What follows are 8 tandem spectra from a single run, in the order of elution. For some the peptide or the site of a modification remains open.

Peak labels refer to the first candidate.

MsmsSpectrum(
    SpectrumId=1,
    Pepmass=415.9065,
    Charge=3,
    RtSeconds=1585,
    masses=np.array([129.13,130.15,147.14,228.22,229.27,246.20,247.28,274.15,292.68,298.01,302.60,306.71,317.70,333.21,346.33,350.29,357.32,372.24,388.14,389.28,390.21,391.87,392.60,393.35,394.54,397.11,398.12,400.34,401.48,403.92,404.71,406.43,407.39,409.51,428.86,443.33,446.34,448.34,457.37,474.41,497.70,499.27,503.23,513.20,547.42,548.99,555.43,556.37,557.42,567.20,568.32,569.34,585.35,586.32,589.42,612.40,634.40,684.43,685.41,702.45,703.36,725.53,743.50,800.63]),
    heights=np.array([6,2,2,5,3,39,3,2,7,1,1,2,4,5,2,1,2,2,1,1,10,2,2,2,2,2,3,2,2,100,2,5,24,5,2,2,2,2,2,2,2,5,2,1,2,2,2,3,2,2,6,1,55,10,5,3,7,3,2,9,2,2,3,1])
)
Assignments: y1-H2O = 129.13, y5++ = 274.15, b5++ = 306.71, y6++ = 317.70, y3 = 333.21, y4 = 446.34, b4 = 499.27, y5 = 547.42, b5 = 612.40, y6 = 634.40
Possible sequences: {"(cam)-IKEAISTIGEK": "less likely, 25%", "IK(cam)EAISTIGEK": "less likely, 10%", "something else": "more likely than not, 65%"}
Same sequence; the site is what is uncertain.

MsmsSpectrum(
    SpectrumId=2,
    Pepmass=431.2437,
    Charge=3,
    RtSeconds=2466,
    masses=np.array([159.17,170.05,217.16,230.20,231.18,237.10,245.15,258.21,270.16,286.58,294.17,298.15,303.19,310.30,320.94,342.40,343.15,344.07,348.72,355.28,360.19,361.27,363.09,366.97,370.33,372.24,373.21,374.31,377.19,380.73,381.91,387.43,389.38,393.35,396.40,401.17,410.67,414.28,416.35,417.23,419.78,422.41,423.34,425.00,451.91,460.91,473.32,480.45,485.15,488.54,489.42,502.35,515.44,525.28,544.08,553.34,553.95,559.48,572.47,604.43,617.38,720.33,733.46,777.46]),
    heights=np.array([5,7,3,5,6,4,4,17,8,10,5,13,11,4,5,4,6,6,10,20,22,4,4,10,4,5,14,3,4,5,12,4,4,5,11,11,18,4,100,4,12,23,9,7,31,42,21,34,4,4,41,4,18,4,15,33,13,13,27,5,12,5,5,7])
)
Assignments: none
Possible sequences: none found

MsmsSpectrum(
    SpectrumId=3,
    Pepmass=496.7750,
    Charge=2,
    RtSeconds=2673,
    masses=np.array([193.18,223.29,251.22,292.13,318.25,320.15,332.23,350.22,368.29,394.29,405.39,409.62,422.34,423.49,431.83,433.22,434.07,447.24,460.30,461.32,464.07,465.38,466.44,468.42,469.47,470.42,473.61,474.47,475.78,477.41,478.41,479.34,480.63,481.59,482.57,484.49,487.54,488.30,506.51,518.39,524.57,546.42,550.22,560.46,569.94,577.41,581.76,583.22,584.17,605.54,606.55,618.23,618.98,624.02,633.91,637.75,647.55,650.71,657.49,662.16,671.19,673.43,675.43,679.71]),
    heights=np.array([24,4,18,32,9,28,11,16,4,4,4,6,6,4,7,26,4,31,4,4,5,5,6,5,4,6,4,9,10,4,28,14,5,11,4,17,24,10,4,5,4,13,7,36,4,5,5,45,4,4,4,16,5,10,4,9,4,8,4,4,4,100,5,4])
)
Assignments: a1 = 193.18, a2 = 292.13, y3 = 318.25, b2 = 320.15, b3 = 433.22, b3 iso1 = 434.07, y4 = 447.24, b4 = 546.42, y5 = 560.46, b5-H2O = 657.49, y6 = 673.43, b5 = 675.43
Possible sequences: {"(cam)-YVLLENGK": "about even, 55%", "something else": "about even, 45%"}

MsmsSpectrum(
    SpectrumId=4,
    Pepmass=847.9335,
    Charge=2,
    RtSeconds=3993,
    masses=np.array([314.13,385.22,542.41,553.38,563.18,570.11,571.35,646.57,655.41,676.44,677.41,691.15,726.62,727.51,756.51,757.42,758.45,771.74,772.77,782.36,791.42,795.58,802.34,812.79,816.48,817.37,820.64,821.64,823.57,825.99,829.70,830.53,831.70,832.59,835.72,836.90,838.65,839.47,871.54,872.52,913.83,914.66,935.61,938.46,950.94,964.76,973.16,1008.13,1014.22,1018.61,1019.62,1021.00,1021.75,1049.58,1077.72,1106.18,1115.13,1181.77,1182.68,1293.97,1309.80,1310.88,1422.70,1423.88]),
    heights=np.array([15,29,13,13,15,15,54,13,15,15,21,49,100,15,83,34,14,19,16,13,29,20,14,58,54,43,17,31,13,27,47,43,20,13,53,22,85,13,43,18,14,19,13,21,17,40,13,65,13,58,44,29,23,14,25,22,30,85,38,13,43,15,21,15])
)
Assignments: b3 = 314.13, b4 or y3 = 385.22, y5 = 571.35, y11++ or b12++ = 655.41, b6 = 676.44, y12++ = 691.15, y13++ = 726.62, y7 = 756.51, y7 iso1 = 757.42, b7 = 823.57, parent-H2O++ = 838.65, y8 = 871.54, y8 iso1 = 872.52, b8 = 938.46, y9 = 1018.61, y9 iso1 = 1019.62, y10 = 1181.77, y10 iso1 = 1182.68, y11 = 1309.80, y11 iso1 = 1310.88, b13 = 1422.70, b13 iso1 = 1423.88
Possible sequences: {"IEAAQYFDGKGEIPR picked at isotope +1": "almost certain, 99%"}
Theoretical neutral mass: 1692.8471 Da
Protein: Uncharacterized protein (NWMN_2048, A0A0H3KI18)
Stretches of unproven order: I1-E2, G9-K10, G11-I13, P14-R15

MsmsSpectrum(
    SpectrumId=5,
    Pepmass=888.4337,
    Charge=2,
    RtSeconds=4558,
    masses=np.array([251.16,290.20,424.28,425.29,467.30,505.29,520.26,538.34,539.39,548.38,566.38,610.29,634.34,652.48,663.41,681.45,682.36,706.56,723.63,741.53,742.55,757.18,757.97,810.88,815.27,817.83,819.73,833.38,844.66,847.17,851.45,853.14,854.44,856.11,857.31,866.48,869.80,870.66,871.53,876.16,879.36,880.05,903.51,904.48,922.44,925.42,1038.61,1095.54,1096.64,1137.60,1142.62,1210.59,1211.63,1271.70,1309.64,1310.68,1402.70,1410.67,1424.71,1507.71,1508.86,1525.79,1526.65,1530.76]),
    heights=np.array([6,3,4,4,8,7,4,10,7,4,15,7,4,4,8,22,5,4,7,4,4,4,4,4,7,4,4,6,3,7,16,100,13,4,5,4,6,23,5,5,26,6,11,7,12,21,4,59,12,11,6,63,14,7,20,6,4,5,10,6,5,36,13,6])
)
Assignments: b2 = 251.16, b4 = 467.30, y4 = 505.29, a5 = 538.34, b5 = 566.38, y5 = 634.34, b6-H2O = 663.41, b6 = 681.45, b6 iso1 = 682.36, b8-H2O = 833.38, b8 = 851.45, y7 = 854.44, parent-H2O++ = 879.36, b9 = 922.44, y8 = 925.42, y9 = 1038.61, y10 = 1095.54, y10 iso1 = 1096.64, b11 = 1142.62, y11 = 1210.59, y11 iso1 = 1211.63, b12 = 1271.70, y12 = 1309.64, y12 iso1 = 1310.68, b13 = 1402.70, y13 = 1424.71, y14-H2O = 1507.71, y14-H2O iso1 = 1508.86, y14 = 1525.79, y14 iso1 = 1526.65, b14 = 1530.76
Possible sequences: {"HLTDVN(deam)GIAGYEMQVK": "almost certain, 99%"}
Theoretical neutral mass: 1774.8560 Da
Protein: Glutamyl-aminopeptidase (NWMN_2354, A0A0H3KEZ7)
Stretches of unproven order: H1-L2, G10-Y11, V15-K16

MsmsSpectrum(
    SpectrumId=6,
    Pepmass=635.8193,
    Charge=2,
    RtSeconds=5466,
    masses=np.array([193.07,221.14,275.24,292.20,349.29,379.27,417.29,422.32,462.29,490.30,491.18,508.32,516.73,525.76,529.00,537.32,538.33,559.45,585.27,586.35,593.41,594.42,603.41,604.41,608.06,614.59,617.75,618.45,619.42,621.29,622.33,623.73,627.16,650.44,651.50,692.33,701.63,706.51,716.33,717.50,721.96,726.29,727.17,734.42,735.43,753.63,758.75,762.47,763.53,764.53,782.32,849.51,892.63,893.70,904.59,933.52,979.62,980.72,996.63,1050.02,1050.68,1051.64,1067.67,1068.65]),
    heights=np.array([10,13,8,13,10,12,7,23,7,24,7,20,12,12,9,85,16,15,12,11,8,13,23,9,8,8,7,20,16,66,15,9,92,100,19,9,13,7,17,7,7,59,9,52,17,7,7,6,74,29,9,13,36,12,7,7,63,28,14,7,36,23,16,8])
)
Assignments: none
Possible sequences: not identified

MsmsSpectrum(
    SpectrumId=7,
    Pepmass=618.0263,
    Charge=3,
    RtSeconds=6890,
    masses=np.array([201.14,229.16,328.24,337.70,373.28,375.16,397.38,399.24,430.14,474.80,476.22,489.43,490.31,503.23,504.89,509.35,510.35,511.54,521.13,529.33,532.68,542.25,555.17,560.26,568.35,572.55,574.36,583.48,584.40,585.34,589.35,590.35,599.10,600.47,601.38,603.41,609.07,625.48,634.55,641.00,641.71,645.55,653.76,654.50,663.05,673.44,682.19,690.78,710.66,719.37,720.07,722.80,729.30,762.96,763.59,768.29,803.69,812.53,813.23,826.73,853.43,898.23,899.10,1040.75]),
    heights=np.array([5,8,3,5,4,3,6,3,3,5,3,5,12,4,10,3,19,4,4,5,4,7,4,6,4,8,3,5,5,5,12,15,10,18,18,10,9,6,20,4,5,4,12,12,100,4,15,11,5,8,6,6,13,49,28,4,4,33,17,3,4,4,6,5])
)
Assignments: a2 = 201.14, b2 = 229.16, b3 = 328.24, y3 = 375.16, y4 = 490.31, b5-H2O = 510.35, b5-H2O iso1 = 511.54, y10-NH3++ or y10-H2O++ = 590.35, y10++ = 599.10, y5 = 603.41, y11++ = 634.55, y12++ = 663.05, b13++ = 682.19, y14++ = 762.96, b8 or y15++ = 812.53, y9 = 1040.75
Possible sequences: {"DIVSIGARPINLLN(deam)SLR": "highly likely, 95%"}
Theoretical neutral mass: 1851.0578 Da
Protein: Phosphoribosylformylglycinamidine synthase subunit PurL (purL, A6QFS7)
Stretches of unproven order: D1-I2, S4-I5, P9-L12, S15-R17

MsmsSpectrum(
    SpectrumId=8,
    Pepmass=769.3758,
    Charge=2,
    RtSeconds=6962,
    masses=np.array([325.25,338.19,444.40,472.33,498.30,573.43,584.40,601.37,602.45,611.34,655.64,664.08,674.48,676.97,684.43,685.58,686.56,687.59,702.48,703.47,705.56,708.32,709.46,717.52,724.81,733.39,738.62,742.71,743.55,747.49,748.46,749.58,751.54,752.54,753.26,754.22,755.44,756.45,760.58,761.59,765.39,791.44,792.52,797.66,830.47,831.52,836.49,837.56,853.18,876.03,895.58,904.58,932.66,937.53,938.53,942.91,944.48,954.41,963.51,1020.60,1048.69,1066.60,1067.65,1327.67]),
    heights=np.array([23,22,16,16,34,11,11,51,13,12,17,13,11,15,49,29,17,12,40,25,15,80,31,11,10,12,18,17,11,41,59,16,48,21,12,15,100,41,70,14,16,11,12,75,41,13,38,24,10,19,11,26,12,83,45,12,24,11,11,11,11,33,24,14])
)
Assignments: b3 = 325.25, y2 = 338.19, a4 = 444.40, b4 = 472.33, y3 = 498.30, a5 = 573.43, b5-NH3 = 584.40, b5 = 601.37, b5 iso1 = 602.45, y4 = 611.34, b6-H2O = 684.43, b6-H2O iso1 = 685.58, b6 = 702.48, y5 = 708.32, y5 iso1 = 709.46, y6-NH3 = 748.46, y6-NH3 iso1 = 749.58, b7-H2O = 755.44, b7-H2O iso1 = 756.45, parent-H2O++ = 760.58, y6 = 765.39, b8 = 830.47, b8 iso1 = 831.52, y7 = 836.49, y7 iso1 = 837.56, y8 = 937.53, y8 iso1 = 938.53, y9 = 1066.60, y9 iso1 = 1067.65, y11 = 1327.67
Possible sequences: {"(+26)-IANFETAGPLC(cam)YR": "highly likely, 90%"}
Theoretical neutral mass: 1536.7395 Da
Protein: Probable manganese-dependent inorganic pyrophosphatase (ppaC, P65752)
Stretches of unproven order: I1-A2, Y12-R13

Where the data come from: The sample was obtained from Staphylococcus aureus subsp. aureus str. Newman. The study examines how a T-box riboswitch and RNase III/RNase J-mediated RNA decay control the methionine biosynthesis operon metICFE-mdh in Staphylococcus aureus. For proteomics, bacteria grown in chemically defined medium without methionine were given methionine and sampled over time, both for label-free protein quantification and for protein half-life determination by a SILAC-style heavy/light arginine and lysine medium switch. The sample: strain: Newman; material: cells; medium: chemically defined medium without methionine; treatment: methionine addition after methionine deprivation; dose: 10 mM methionine; time: 240 min after methionine addition; method: Orbitrap Elite, label-free. The proteins were cleaved with trypsin. Peptide fragmentation: CID. The fragment scans are low resolution (about ±0.5 m/z).